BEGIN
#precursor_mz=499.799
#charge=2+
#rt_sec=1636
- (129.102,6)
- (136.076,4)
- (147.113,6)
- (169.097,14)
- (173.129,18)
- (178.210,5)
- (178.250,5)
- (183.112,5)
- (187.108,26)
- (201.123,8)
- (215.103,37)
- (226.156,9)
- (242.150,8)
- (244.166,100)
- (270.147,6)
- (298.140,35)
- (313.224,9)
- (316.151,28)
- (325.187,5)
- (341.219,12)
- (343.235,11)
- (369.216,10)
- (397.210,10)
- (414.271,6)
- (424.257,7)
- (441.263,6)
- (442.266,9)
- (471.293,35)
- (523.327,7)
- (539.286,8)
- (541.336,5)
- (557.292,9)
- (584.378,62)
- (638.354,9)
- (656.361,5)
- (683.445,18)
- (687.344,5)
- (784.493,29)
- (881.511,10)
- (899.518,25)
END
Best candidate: VDTVIGAVPK [very strong]
Chemical formula: C45H79N11O14
Calculated monoisotopic mass: 997.5808 Da
Matched intensity: 84%
Bonds covered: 9 of 9
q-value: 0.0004
Measured neutral mass: 997.583 Da
Order not fixed by the main ion series: none
Fragment assignments:
- y1-18, 129.102
- y1, 147.113
- int TV-28, 173.129
- int TV-18, 183.112
- a2, 187.108
- int TV, 201.123
- b2, 215.103
- y2-18, 226.156
- int IGA, 242.150
- y2, 244.166
- b3-18, 298.140
- b3, 316.151
- int GAVP, 325.187
- int VIGA, 341.219
- y3, 343.235
- b4-18, 397.210
- y4, 414.271
- y9-18^2, 441.263
- y5, 471.293
- y6, 584.378
- b7-18, 638.354
- b7, 656.361
- y7, 683.445
- y8, 784.493
- y9-18, 881.511
- y9, 899.518

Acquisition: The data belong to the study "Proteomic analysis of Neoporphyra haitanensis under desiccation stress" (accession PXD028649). This one is from Pyropia haitanensis. Conditions of this sample: material: thalli; treatment: desiccation to 5% relative water content. The sample was digested using trypsin. Fragmentation by HCD; spectra measured on Orbitrap Fusion Lumos.